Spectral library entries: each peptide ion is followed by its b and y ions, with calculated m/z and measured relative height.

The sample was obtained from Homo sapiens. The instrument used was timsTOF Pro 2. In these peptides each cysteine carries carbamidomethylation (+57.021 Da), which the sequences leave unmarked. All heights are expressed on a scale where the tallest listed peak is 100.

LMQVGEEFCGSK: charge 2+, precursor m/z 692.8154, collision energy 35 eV
451.197  55.7 y4
727.308  53.0 y6
913.372  58.4 y8
1012.440  92.4 y9
1140.499  100.0 y10

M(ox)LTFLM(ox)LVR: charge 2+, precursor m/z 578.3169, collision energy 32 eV
261.127  90.0 b2
387.271  29.6 y3
534.307  40.0 y4
622.327  100.0 b5
647.391  73.9 y5
794.459  73.9 y6
895.507  47.8 y7
981.515  31.3 b8

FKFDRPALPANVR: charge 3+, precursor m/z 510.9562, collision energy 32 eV
276.171  28.5 b2
278.664  6.5 y5 2+
388.230  20.8 y3
459.267  16.7 y4
497.301  18.8 y9 2+
554.815  14.6 y10 2+
556.320  49.3 y5
628.349  100.0 y11 2+
629.341  16.5 b11 2+
669.404  20.3 y6
692.396  36.2 y12 2+
694.367  16.9 b5
740.441  15.7 y7
837.494  11.9 y8
975.541  9.5 b8
993.595  13.3 y9

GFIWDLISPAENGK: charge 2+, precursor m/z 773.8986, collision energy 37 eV
504.261  98.8 b4
615.310  84.9 y6
619.287  100.0 b5
702.342  65.5 y7
732.372  54.0 b6
845.456  33.9 b7
928.510  89.1 y9
1043.537  54.5 y10
1229.616  58.8 y11
1229.620  38.2 b11

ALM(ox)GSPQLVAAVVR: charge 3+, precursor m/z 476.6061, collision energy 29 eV
332.164  16.0 b3
373.256  26.0 y3
389.185  22.6 b4
444.293  31.1 y4
476.217  43.9 b5
515.330  31.1 y5
573.270  28.6 b6
614.398  100.0 y6
701.329  32.3 b7
727.482  24.3 y7
814.413  17.7 b8
855.541  24.5 y8
952.594  16.5 y9
1096.647  31.5 y11

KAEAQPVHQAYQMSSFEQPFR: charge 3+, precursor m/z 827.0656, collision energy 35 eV
419.240  65.1 y3
495.262  100.0 b9 2+
528.278  51.3 b5
547.299  53.5 y4
612.312  74.6 b11 2+
741.862  76.7 b13 2+
785.378  57.8 b14 2+
861.458  5.2 b8
997.474  37.9 y8
1176.047  69.4 y20 2+

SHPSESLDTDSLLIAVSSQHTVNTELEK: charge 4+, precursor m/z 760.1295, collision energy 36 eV
477.712  21.7 b9 2+
518.282  48.8 y4
535.225  55.4 b10 2+
578.741  77.9 b11 2+
643.323  68.8 y11 2+
691.825  65.4 b13 2+
736.373  100.0 y13 2+
771.892  50.8 y14 2+
828.434  50.4 y15 2+
832.441  38.7 y7
853.369  30.0 b8
933.489  4.6 y8
1069.443  37.1 b10
1070.548  61.7 y9
1150.584  53.3 y21 2+
1156.475  33.3 b11
1542.776  19.6 y14

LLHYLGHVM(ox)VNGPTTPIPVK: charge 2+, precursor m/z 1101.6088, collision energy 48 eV
343.234  73.1 y3
364.234  100.0 b3
527.298  100.0 b4
553.371  89.6 y5
640.382  46.3 b5
654.419  92.5 y6
834.462  68.7 b7
852.519  56.7 y8
909.540  41.0 y9
1023.583  88.0 y10
1080.566  63.4 b9
1269.687  66.4 y12